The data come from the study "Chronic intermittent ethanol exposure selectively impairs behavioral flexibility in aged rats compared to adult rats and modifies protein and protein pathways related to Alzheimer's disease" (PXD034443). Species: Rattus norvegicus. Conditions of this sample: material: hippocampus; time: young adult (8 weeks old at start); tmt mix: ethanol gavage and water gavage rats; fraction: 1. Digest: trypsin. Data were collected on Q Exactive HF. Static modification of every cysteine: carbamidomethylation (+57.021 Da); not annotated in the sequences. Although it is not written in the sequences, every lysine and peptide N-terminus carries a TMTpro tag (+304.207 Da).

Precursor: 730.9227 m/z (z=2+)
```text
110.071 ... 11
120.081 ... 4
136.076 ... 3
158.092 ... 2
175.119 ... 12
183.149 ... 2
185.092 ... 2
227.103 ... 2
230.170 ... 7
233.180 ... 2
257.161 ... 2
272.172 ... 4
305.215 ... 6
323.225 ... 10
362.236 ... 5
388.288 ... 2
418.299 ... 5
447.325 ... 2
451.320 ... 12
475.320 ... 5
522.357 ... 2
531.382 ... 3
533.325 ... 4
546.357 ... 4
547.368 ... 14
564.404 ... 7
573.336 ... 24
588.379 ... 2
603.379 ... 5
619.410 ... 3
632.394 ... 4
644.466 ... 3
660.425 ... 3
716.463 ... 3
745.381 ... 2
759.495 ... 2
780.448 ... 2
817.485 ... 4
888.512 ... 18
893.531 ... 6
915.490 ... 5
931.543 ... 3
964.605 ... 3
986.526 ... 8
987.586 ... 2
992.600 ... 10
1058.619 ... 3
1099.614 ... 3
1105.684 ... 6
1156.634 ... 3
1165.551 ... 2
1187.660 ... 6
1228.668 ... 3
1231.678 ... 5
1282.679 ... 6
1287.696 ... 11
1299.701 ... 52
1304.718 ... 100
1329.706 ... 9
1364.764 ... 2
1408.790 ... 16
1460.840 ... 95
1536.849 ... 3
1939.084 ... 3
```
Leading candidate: GIAGLGDVAEVR (99%)
Mods: only the fixed ones
Elemental formula: C57[13C]7H110N16[15N]2O20
Theoretical neutral mass: 1459.8319 Da
Cleavages seen: 10 of 11
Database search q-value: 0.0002
Protein match: Glycogen phosphorylase, brain form (Pygb, P53534)
Position in protein: 18-29
Residues the ladder does not order: G6-D7
Explained peaks:
```text
110.071 ... 11 "unassigned"
120.081 ... 4 "unassigned"
136.076 ... 3 "unassigned"
158.092 ... 2 "y1-NH3"
175.119 ... 12 "y1"
183.149 ... 2 "unassigned"
185.092 ... 2 "unassigned"
227.103 ... 2 "unassigned"
230.170 ... 7 "unassigned"
233.180 ... 2 "unassigned"
257.161 ... 2 "y2-NH3"
272.172 ... 4 "unassigned"
305.215 ... 6 "tag ion"
323.225 ... 10 "unassigned"
362.236 ... 5 "b1"
388.288 ... 2 "unassigned"
418.299 ... 5 "unassigned"
447.325 ... 2 "a2"
451.320 ... 12 "unassigned"
475.320 ... 5 "b2"
522.357 ... 2 "unassigned"
531.382 ... 3 "unassigned"
533.325 ... 4 "unassigned"
546.357 ... 4 "b3"
547.368 ... 14 "unassigned"
564.404 ... 7 "unassigned"
573.336 ... 24 "y5"
588.379 ... 2 "unassigned"
603.379 ... 5 "b4"
619.410 ... 3 "unassigned"
632.394 ... 4 "unassigned"
644.466 ... 3 "unassigned"
660.425 ... 3 "unassigned"
716.463 ... 3 "b5"
745.381 ... 2 "y7"
759.495 ... 2 "unassigned"
780.448 ... 2 "unassigned"
817.485 ... 4 "unassigned"
888.512 ... 18 "b7"
893.531 ... 6 "unassigned"
915.490 ... 5 "y9"
931.543 ... 3 "unassigned"
964.605 ... 3 "unassigned"
986.526 ... 8 "y10"
987.586 ... 2 "b8"
992.600 ... 10 "unassigned"
1058.619 ... 3 "b9"
1099.614 ... 3 "y11"
1105.684 ... 6 "unassigned"
1156.634 ... 3 "unassigned"
1165.551 ... 2 "unassigned"
1187.660 ... 6 "b10"
1228.668 ... 3 "unassigned"
1231.678 ... 5 "unassigned"
1282.679 ... 6 "unassigned"
1287.696 ... 11 "unassigned"
1299.701 ... 52 "unassigned"
1304.718 ... 100 "unassigned"
1329.706 ... 9 "unassigned"
1364.764 ... 2 "unassigned"
1408.790 ... 16 "unassigned"
1460.840 ... 95 "precursor"
1536.849 ... 3 "unassigned"
1939.084 ... 3 "unassigned"
```